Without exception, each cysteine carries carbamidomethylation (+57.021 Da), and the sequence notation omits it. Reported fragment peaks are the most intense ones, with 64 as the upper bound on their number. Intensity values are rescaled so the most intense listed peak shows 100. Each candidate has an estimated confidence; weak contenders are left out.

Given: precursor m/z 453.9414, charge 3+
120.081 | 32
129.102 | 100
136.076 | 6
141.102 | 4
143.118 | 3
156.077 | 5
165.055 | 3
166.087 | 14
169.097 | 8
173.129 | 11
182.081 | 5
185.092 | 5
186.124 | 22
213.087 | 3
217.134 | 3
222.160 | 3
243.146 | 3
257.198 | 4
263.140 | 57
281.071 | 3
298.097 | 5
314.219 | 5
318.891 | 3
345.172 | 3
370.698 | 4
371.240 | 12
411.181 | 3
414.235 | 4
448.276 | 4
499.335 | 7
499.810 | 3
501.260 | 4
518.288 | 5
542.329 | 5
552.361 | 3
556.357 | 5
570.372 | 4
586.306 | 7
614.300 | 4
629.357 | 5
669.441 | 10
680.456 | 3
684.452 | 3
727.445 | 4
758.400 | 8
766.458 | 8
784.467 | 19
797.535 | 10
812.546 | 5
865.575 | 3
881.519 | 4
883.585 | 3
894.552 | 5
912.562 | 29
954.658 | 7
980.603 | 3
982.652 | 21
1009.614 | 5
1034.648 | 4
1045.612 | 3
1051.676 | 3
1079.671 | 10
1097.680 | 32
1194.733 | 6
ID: GKKGGKKKAVDPF (0.99)
Theoretical neutral mass: 1358.8034 Da | Precursor mass error: -0.8 ppm | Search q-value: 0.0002 | Source protein: Small ribosomal subunit protein eS1 (rps-3A, P48154) | Protein positions: 11-23 | Observed mass: 1358.802 Da | Cleavage: one end was not made by the enzyme
Identified fragments: 120.081 -> immonium F; 166.087 -> y1; 169.097 -> b2-NH3; 186.124 -> b2; 243.146 -> internal KGG; 263.140 -> y2; 314.219 -> b3; 371.240 -> b4; 414.235 -> internal KAVD; 556.357 -> b6; 684.452 -> b7; 812.546 -> b8; 865.575 -> b9-H2O; 883.585 -> b9; 954.658 -> a10; 982.652 -> b10; 1079.671 -> b11-H2O; 1097.680 -> b11; 1194.733 -> b12

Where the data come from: The sample comes from Caenorhabditis elegans. Sample details: strain: syp-4::ha(ie29); gfp::cosa-1(meIs8); genotype: HA-tagged SYP-4, GFP-tagged COSA-1; material: meiotic nuclei from germline; time: young adult (48 hours after L1); medium: peptone-enriched nematode growth medium with E. coli OP50; treatment: bait: anti-HA antibody (SYP-4::HA); extract: anti-HA immunoprecipitation, in-gel digestion. Enzyme: chymotrypsin.